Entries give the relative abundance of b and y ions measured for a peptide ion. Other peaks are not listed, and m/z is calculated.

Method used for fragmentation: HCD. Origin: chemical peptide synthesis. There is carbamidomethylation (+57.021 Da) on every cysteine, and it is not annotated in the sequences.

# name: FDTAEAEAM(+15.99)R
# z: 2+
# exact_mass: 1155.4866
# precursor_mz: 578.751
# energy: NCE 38
175.119 <0.280> <y1>
263.103 <1.000> <b2>
322.154 <0.050> <y2>
364.150 <0.210> <b3>
393.191 <0.180> <y3>
522.234 <0.130> <y4>
593.271 <0.270> <y5>
722.314 <0.200> <y6>
793.351 <0.100> <y7>
894.399 <0.060> <y8>
1009.425 <0.030> <y9>

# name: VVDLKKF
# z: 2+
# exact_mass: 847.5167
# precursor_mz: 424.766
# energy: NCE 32
166.086 <0.270> <y1>
199.144 <0.450> <b2>
294.181 <0.680> <y2>
314.171 <0.170> <b3>
375.231 <0.270> <y6^2>
422.276 <0.410> <y3>
535.360 <0.230> <y4>
650.387 <1.000> <y5>
749.456 <0.480> <y6>

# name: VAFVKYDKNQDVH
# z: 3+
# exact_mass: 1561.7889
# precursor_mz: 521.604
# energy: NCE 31
156.077 <1.000> <y1>
171.113 <0.299> <b2>
255.145 <0.343> <y2>
306.640 <0.015> <y5^2>
318.181 <0.134> <b3>
370.172 <0.045> <y3>
370.688 <0.030> <y6^2>
417.250 <0.015> <b4>
428.201 <0.015> <y7^2>
498.231 <0.030> <y4>
509.733 <0.090> <y8^2>
573.781 <0.373> <y9^2>
612.274 <0.075> <y5>
623.315 <0.254> <y10^2>
654.833 <0.090> <b11^2>
696.849 <0.537> <y11^2>
732.367 <0.448> <y12^2>
740.369 <0.060> <y6>
855.396 <0.060> <y7>
1018.459 <0.119> <y8>
1146.554 <0.045> <y9>
1308.658 <0.030> <b11>

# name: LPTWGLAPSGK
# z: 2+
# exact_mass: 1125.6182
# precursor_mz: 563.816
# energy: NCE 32
147.113 <0.240> <y1>
204.134 <0.160> <y2>
211.144 <0.220> <b2>
291.166 <0.040> <y3>
312.192 <0.140> <b3>
388.219 <1.000> <y4>
408.224 <0.040> <y8^2>
459.256 <0.350> <y5>
498.271 <0.040> <b4>
507.274 <0.700> <y10^2>
572.340 <0.130> <y6>
629.362 <0.820> <y7>
815.441 <0.780> <y8>
836.466 <0.080> <b8>
916.489 <0.640> <y9>
1013.541 <0.190> <y10>

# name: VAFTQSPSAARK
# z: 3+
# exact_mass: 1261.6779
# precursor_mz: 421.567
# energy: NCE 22
171.113 <0.210> <b2>
315.190 <0.030> <y6^2>
318.181 <0.010> <b3>
358.706 <0.020> <y7^2>
374.251 <0.010> <y3>
422.735 <0.060> <y8^2>
445.288 <0.020> <y4>
473.259 <0.190> <y9^2>
532.320 <0.020> <y5>
546.793 <1.000> <y10^2>
547.287 <0.570> <b5>
582.312 <0.500> <y11^2>
629.373 <0.090> <y6>
716.405 <0.060> <y7>
844.464 <0.030> <y8>

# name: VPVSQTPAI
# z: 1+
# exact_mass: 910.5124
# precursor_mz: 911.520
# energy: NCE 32
197.128 <0.720> <b2>
203.139 <0.080> <y2>
296.197 <0.330> <b3>
300.192 <1.000> <y3>
383.229 <0.350> <b4>
401.239 <0.420> <y4>
511.287 <0.560> <b5>
529.298 <0.020> <y5>
612.335 <0.780> <b6>
709.388 <0.040> <b7>
780.425 <0.130> <b8>
812.451 <0.110> <y8>

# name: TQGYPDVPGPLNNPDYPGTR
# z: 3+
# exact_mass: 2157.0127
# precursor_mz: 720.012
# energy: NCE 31
175.119 <0.160> <y1>
215.624 <0.060> <y4^2>
230.114 <0.650> <b2>
287.135 <0.590> <b3>
403.196 <0.170> <y7^2>
430.241 <0.420> <y4>
450.198 <0.230> <b4>
593.304 <0.710> <y5>
622.307 <0.130> <y11^2>
662.278 <0.070> <b6>
699.344 <0.550> <y13^2>
708.331 <0.140> <y6>
761.346 <0.310> <b7>
805.384 <1.000> <y7>
806.392 <0.340> <y15^2>
915.421 <0.160> <b9>
919.427 <0.170> <y8>
1033.470 <0.260> <y9>
1125.557 <0.060> <b11>
1243.607 <0.080> <y11>
1397.681 <0.110> <y13>